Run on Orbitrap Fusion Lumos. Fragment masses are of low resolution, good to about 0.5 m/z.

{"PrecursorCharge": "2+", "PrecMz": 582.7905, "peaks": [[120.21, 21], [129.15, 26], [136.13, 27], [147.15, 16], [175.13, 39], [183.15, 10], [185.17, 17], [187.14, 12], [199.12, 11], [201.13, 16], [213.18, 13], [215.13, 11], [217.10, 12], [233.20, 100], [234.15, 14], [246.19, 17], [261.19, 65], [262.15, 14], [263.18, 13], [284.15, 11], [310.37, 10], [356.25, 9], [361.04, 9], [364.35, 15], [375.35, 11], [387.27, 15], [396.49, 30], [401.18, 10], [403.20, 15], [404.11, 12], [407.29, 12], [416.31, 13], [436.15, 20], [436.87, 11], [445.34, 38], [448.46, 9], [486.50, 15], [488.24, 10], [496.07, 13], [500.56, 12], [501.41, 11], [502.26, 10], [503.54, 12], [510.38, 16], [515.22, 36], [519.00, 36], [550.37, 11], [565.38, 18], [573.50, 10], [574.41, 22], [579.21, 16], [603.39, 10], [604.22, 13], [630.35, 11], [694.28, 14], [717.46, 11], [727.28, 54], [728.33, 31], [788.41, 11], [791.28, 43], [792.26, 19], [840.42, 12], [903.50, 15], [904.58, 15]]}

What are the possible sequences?
1) LFLPDGM(ox)EAR, very high, 99%

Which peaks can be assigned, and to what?
| m/z | ion |
|---|---|
| 175.13 | y1 |
| 246.19 | y2 |
| 375.35 | y3 |
| 579.21 | y5 |
| 694.28 | y6 |
| 791.28 | y7 |
| 396.49 | y7 2+ |
| 261.19 | b2 |
| 356.25 | b3-H2O |
| 233.20 | a2 |
| 120.21 | immonium F |
| 792.26 | y7 isotope |